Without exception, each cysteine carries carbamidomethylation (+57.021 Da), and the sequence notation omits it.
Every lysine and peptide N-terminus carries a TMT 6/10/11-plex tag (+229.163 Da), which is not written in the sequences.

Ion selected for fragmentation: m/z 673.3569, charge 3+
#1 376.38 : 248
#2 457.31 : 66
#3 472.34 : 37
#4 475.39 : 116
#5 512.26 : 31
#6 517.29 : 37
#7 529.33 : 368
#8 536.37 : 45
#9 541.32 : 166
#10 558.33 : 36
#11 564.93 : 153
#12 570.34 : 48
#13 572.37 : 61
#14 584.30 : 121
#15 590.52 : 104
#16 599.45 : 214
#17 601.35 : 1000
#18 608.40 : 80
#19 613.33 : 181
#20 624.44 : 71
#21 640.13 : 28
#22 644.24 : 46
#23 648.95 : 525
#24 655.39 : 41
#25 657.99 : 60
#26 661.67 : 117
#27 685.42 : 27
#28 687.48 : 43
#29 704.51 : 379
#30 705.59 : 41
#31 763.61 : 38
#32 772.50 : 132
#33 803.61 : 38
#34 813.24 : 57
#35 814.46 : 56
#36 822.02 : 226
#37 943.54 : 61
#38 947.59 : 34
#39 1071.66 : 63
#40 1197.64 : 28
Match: AQQQEEQGSVNDVK, 99%
Calculated mass: 2017.0482 Da; Intensity explained: 59%; Bonds covered: 9 of 13; Source protein: Ribosomal biogenesis protein LAS1L (LAS1L, Q9Y4W2); Order taken from the database: A1-Q4
Labelled peaks: 376.38 = y1; 475.39 = y2; 590.52 = y3; 704.51 = y4; 803.61 = y5; 947.59 = y7; 685.42 = b4; 943.54 = b6; 1071.66 = b7; 536.37 = b7++; 564.93 = b8++; 608.40 = b9++; 657.99 = b10++; 772.50 = b12++; 822.02 = b13++; 572.37 = y3-H2O; 687.48 = y4-NH3; 1197.64 = b9-H2O; 599.45 = b9-H2O++; 648.95 = b10-H2O++; 763.61 = b12-H2O++; 529.33 = a3; 705.59 = y4 isotope

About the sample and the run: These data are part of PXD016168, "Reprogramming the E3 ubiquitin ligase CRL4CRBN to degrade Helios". The sample originates from Homo sapiens. Cleaved with trypsin. MS2 spectra: CID, acquired on Orbitrap Fusion Lumos. Low-resolution MS/MS; allow 0.5 m/z on fragment masses.